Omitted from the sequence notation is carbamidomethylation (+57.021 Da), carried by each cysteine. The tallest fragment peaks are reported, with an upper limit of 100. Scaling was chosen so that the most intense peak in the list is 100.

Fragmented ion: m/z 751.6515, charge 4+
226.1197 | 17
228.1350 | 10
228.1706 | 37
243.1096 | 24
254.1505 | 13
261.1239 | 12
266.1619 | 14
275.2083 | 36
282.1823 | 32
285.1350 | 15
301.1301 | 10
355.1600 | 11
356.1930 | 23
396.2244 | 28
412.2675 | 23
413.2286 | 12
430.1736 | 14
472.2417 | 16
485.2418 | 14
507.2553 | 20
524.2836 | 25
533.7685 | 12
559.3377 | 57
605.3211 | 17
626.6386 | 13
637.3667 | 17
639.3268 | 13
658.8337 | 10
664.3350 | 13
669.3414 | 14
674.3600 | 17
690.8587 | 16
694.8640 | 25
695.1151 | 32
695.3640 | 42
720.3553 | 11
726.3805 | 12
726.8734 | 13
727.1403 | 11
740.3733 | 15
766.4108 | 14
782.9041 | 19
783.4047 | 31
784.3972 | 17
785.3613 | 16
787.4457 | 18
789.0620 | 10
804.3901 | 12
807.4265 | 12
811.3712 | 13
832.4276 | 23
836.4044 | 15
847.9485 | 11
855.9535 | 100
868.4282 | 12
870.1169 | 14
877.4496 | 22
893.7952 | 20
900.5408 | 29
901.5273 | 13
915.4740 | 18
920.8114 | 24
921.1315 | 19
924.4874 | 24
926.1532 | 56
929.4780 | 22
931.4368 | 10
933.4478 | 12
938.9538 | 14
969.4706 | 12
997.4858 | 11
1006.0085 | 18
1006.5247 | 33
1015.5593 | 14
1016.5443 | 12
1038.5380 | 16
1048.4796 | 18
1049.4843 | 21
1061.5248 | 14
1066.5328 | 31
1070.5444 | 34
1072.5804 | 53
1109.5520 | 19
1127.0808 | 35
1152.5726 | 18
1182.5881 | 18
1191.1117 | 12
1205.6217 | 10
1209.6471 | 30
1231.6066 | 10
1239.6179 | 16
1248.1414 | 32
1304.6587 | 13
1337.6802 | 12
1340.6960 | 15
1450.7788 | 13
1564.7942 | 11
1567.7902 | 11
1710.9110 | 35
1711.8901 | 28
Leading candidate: VKPAINQIEYHPYLQHGDLLDFHKK
ID confidence: 0.99
Modified residues: none
Elemental formula: C140H211N37O37
Calculated monoisotopic mass: 3002.5767 Da
Precursor mass error: +0.1 ppm
Explained intensity: 61%
Backbone bonds with an ion: 22 of 24
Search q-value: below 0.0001
Source protein: NADP-dependent oxidoreductase domain-containing protein (FUG_LOCUS356229, A0A4E9E2L3)
Taxon: Gibberella zeae
Measured neutral mass: 3002.577 Da
Fragment annotation: 855.9535: y14++ | 559.3377: y4 | 926.1532: y23+++ | 1072.5804: y9 | 695.3640: y23++++ 2nd isotope | 228.1706: b2 | 275.2083: y2 | 1710.9110: y14 | 1127.0808: y18++ | 1070.5444: y17++ | 695.1151: y23++++ isotope | 282.1823: int PAI | 1248.1414: y20++ | 1209.6471: y10 | 900.5408: y7 | 396.2244: int PAIN | 694.8640: y23++++ | 524.2836: int PAINQ | 243.1096: int NQ | 924.4874: y15++ | 412.2675: y3 | 356.1930: int INQ | 832.4276: y20+++ | 893.7952: y22+++ | 1006.0085: y16++ | 1182.5881: y19-NH3++ | 787.4457: y6 | 915.4740: y15-H2O++ | 605.3211: y10++ | 637.3667: int PAINQI | 674.3600: y5 | 1239.6179: y20-NH3++ | 285.1350: int FH | 430.1736: int EYH | 870.1169: y21+++ | 266.1619: int HK | 1015.5593: y8 | 669.3414: y11++ | 1061.5248: y17-H2O++ | 639.3268: int PYLQH | 1304.6587: y21++ | 1450.7788: y12 | 1337.6802: y11 | 413.2286: int FHK | 261.1239: int PY | 807.4265: y13++ | 1191.1117: y19++ | 997.4858: y16-NH3++ | 301.1301: int YH | 228.1350: int IN

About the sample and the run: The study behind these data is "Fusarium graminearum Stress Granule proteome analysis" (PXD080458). The material is from Fusarium graminearum. Experimental condition: extract: stress granule-enriched fraction. Proteins were proteolysed with trypsin. Note that the instrument was Q Exactive.